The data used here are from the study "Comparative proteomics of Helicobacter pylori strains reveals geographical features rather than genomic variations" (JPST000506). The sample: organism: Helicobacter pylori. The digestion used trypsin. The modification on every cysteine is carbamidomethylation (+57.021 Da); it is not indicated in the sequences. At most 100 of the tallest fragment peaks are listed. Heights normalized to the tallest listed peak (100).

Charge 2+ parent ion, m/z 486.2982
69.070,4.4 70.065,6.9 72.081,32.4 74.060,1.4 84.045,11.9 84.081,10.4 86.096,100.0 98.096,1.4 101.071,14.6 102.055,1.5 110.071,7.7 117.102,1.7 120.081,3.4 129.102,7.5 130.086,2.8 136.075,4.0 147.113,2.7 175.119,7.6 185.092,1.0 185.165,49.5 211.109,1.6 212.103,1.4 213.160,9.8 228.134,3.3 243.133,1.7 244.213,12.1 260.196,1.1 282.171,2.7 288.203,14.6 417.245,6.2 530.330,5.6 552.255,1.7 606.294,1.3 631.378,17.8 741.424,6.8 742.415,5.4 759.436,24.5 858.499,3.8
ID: IVQTLELR
Conf.: almost certain
PTMs: none
Formula: C43H78N12O13
Precursor error: +0.7 ppm
Matched intensity: 81%
Cleavages seen: 7 of 7
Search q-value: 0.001
Protein: Chemotaxis protein CheV2 (cheV2, O25337)
Position in protein: 210-217
Organism: Helicobacter pylori
Neutral mass: 970.582 Da
Residues the ladder does not order: none
Peak annotations:
72.081 immonium V
74.060 immonium T
84.045 immonium E-H2O
86.096 immonium L/I
101.071 immonium Q
102.055 immonium E
175.119 y1
185.165 a2
213.160 b2
228.134 int. VQ
243.133 int. LE
288.203 y2
417.245 y3
530.330 y4
631.378 y5
741.424 y6-H2O
742.415 y6-NH3
759.436 y6
858.499 y7